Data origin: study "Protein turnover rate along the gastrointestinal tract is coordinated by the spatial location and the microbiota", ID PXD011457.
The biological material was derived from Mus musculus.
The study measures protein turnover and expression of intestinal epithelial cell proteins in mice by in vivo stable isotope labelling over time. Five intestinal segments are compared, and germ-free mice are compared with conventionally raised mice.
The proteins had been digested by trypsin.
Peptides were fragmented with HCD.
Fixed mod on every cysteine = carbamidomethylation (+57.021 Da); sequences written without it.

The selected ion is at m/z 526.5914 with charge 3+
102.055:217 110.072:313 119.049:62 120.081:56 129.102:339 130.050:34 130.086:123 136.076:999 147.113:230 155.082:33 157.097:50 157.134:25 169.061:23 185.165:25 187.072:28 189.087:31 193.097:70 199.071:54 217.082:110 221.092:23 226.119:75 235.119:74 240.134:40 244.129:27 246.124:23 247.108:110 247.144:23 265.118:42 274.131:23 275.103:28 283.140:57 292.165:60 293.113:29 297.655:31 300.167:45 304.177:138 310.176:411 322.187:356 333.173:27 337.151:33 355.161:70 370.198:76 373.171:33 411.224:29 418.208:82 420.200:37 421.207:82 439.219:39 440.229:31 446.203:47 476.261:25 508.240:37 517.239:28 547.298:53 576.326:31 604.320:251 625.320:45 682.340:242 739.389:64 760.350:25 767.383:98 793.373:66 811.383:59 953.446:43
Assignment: AIHPGAGYEGVSEYK
How sure: firm
Error: +0.1 ppm | Intensity explained: 85% | Protein: Dedicator of cytokinesis protein 5 (Dock5, B2RY04) | Position in protein: 483-497 | Taxon: Mus musculus | Measured neutral mass: 1576.752 Da
Matched peaks: 147.113 (y1), 310.176 (y2), 439.219 (y3), 625.320 (y5), 682.340 (y6), 811.383 (y7), 322.187 (b3), 476.261 (b5), 547.298 (b6), 604.320 (b7), 767.383 (b8), 953.446 (b10), 129.102 (y1-H2O), 130.086 (y1-NH3), 292.165 (y2-H2O), 421.207 (y3-H2O), 508.240 (y4-H2O), 793.373 (y7-H2O), 304.177 (b3-H2O), 157.134 (a2), 576.326 (a7), 739.389 (a8), 155.082 (internal PG), 157.097 (internal GV), 169.061 (internal EG-H2O), 187.072 (internal EG), 189.087 (internal SE-CO), 193.097 (internal GY-CO), 199.071 (internal SE-H2O), 217.082 (internal SE), 221.092 (internal GY), 226.119 (internal PGA), 235.119 (internal HP), 244.129 (internal GVS), 265.118 (internal YE-CO), 275.103 (internal YE-H2O), 283.140 (internal PGAG), 293.113 (internal YE), 373.171 (internal EGVS), 446.203 (internal PGAGY), 102.055 (imm(E)), 110.072 (imm(H)), 136.076 (imm(Y))